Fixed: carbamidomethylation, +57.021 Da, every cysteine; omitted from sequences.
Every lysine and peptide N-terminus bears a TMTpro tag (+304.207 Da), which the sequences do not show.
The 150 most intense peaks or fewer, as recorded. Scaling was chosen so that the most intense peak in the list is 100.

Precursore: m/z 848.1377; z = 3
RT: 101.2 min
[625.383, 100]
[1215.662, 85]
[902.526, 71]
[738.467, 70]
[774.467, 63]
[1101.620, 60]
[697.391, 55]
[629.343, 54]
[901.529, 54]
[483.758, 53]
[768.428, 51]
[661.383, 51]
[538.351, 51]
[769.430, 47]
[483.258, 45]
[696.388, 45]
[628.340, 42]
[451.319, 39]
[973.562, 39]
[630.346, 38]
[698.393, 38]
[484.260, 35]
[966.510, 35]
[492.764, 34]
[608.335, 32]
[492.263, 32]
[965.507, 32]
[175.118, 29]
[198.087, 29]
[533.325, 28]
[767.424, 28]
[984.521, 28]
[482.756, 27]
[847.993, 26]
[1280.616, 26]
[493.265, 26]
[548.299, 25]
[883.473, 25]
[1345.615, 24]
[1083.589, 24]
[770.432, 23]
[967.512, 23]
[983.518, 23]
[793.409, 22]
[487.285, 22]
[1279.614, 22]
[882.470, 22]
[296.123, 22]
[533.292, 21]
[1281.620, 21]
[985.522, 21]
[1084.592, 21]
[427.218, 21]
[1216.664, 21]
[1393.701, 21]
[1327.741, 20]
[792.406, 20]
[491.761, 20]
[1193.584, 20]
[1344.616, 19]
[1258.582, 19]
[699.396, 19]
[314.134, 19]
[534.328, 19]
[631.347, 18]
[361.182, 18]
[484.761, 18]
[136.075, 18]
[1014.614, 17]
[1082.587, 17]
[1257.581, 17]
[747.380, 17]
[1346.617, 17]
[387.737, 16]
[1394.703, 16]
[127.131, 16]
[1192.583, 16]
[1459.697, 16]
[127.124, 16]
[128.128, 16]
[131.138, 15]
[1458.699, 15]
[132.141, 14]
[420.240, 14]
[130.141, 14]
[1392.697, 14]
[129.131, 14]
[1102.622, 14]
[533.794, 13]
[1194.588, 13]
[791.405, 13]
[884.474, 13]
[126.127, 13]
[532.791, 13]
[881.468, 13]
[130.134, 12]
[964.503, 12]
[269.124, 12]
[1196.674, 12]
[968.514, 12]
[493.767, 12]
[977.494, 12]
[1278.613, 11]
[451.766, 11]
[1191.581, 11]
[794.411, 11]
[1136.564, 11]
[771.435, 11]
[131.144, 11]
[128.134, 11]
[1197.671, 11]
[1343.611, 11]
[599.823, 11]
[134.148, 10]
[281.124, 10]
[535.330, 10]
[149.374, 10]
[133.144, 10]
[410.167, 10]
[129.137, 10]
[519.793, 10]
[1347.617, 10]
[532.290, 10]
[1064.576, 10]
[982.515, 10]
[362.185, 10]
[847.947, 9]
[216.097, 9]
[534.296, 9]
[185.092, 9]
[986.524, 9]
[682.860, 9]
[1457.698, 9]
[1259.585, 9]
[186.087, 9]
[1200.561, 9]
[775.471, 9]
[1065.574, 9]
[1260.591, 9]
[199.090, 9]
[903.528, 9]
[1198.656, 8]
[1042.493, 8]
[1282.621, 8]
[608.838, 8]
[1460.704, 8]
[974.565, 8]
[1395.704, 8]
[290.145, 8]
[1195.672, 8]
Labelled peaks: 126.13 is reporter | 127.12 is reporter | 127.13 is reporter | 128.13 is reporter | 128.13 is reporter | 129.13 is reporter | 129.14 is reporter | 130.13 is reporter | 130.14 is reporter | 131.14 is reporter | 131.14 is reporter | 132.14 is reporter | 133.14 is reporter | 134.15 is reporter | 136.08 is imm(Y) | 296.12 is internal PSE-18 | 314.13 is internal PSE | 427.22 is internal PSEL | 451.32 is y1 | 538.35 is y2 | 548.30 is b2 | 625.38 is y3 | 661.38 is b3 | 738.47 is y4 | 774.47 is b4 | 775.47 is b4 M+1 | 901.53 is y5 | 902.53 is b5 | 903.53 is b5 M+1 | 973.56 is b6 | 974.57 is b6 M+1 | 1014.61 is y6 | 1101.62 is b7 | 1102.62 is b7 M+1 | 1215.66 is b8 | 1216.66 is b8 M+1 | 1327.74 is y9
First choice: NELLQAQNPSELYLSSK (firm)
Chemical formula: C100[13C]14H186N24[15N]4O36
Mass error: -0.9 ppm
Bond coverage: 13 of 16
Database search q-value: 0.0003
Protein: BAG family molecular chaperone regulator 5 (BAG5, Q9UL15)
Location: 291-307
Measured neutral mass: 2541.391 Da
Stretches of unproven order: N1-E2, P9-E11

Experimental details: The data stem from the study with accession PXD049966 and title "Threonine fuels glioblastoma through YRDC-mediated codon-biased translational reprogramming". The material is from Homo sapiens. Cell pellets lysed in NP-40 buffer with protease and phosphatase inhibitors; 50 µg protein trypsin-digested, TMTpro labelled, fractionated, and analysed on an Orbitrap Fusion Lumos with MS2 acquisition. Sample conditions: strain: GSC456; material: glioblastoma stem cells; health: glioblastoma; fraction: 04. Protease used: trypsin. Data were collected with HCD fragmentation on Orbitrap Fusion Lumos.